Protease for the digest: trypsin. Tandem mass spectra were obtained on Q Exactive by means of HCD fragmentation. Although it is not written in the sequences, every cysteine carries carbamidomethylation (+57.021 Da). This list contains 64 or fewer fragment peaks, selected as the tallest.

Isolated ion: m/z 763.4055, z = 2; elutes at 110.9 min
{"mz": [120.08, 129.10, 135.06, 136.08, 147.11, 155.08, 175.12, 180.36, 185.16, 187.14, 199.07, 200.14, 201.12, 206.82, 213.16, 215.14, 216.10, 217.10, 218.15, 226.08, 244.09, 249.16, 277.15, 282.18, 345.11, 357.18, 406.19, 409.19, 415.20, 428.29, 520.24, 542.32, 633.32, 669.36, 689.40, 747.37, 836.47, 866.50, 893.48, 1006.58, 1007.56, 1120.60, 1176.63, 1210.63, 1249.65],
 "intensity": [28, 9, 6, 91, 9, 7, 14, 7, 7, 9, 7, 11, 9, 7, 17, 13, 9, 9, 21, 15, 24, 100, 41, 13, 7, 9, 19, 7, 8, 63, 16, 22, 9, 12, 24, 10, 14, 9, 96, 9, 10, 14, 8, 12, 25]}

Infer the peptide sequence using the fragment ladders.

The neutral mass calculated from the precursor m/z 763.4055 and charge 2+ is 1524.796 Da.

y series from the C-terminal end, starting value H2O + H+ (19.018):
y1 147.11: +128.09 = K
y2 218.15: +71.04 = A
y4 428.29: +210.14 = a gap (could be L/I + P, in either order)
y5 542.32: +114.03 = N
y6 689.40: +147.08 = F
y7 836.47: +147.07 = F
y8 893.48: +57.01 = G
y9 1006.58: +113.10 = L/I
y11 1249.65: +243.07 = a gap (could be D + Q, or E + N, in either order)
From the last y ion up to MH+: 276.15 = a gap (could be L/I + Y, in either order)

The b ladder begins at 1.007 (a proton) and is read from the N-terminus:
b2 277.15: +276.14 = a gap (could be L/I + Y, in either order)
b3 406.19: +129.04 = E
b4 520.24: +114.05 = N
b5 633.32: +113.08 = L/I

The steps fix [gap 276.14]ENLGFFN[gap 210.14]AK, where a mass stands for residues that they leave open. Each L may be isoleucine.

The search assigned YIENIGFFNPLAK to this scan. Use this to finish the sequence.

The gap of 276.14 is YI, calculated 276.147.
The gap of 210.14 is PL, calculated 210.137.
Its calculated mass is 1524.798 Da, and the precursor gives 1524.796.

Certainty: 0.99
Fragment ions:
m/z 249.16: a2
m/z 893.48: y8
m/z 136.08: imm Y
m/z 428.29: y4
m/z 277.15: b2
m/z 120.08: imm F
m/z 1249.65: y11
m/z 689.40: y6
m/z 244.09: internal EN
m/z 542.32: y5
m/z 218.15: y2
m/z 406.19: b3
m/z 520.24: b4
m/z 226.08: internal EN-H2O
m/z 836.47: y7
m/z 1120.60: y10
m/z 282.18: internal PLA
m/z 200.14: y2-H2O
m/z 129.10: y1-H2O
m/z 633.32: b5
m/z 201.12: y2-NH3
m/z 1006.58: y9
m/z 147.11: y1
m/z 216.10: internal EN-CO
m/z 357.18: internal IEN